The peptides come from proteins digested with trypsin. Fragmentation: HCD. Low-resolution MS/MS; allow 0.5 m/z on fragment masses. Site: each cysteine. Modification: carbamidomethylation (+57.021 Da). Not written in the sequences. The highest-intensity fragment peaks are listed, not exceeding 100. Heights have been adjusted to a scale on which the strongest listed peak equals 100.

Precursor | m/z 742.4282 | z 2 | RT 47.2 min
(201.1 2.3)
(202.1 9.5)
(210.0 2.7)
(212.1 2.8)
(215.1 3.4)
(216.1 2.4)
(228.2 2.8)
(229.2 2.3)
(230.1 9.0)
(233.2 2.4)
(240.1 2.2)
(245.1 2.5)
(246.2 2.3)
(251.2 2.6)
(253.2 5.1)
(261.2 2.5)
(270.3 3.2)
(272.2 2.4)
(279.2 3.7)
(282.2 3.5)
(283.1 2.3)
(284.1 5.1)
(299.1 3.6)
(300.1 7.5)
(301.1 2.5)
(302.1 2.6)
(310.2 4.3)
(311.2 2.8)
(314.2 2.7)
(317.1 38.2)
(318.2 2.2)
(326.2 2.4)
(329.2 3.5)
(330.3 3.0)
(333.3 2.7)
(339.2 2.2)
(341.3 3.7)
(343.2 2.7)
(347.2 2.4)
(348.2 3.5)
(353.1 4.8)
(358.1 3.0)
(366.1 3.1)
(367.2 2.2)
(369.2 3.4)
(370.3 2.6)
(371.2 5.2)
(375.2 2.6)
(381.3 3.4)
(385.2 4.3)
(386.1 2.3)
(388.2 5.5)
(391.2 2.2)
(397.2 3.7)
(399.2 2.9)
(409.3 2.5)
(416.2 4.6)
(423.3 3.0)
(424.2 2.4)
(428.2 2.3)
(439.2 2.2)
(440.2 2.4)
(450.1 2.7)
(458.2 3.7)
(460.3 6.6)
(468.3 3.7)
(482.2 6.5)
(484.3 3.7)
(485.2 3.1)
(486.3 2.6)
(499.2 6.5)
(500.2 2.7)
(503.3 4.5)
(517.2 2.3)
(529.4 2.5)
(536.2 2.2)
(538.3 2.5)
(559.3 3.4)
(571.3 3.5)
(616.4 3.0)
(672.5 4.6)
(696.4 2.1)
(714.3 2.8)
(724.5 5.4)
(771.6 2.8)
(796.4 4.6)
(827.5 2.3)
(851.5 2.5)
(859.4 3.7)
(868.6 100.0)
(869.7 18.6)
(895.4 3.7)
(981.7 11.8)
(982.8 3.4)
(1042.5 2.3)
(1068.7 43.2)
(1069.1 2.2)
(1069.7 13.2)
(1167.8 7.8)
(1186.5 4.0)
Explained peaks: 246.2 y2 +AR, 347.2 y3 +T, 460.3 y4 +L, 672.5 y6 +LV, 771.6 y7 +V, 868.6 y8 +P, 981.7 y9 +L, 1068.7 y10 +S, 1167.8 y11 +V, 202.1 b2 +SN, 317.1 b3 +D, 416.2 b4 +V, 503.3 b5 +S, 616.4 b6 +L, 228.2 y2-H2O, 851.5 y8-NH3, 299.1 b3-H2O, 300.1 b3-NH3, 399.2 b4-NH3, 696.4 b7-NH3, 388.2 a4, 869.7 y8 isotope, 982.8 y9 isotope
Interpretation: SNDVSLPVLVLTAR
Match confidence: 0.99
Formula: C65H114N18O21
Bond coverage: 10 of 13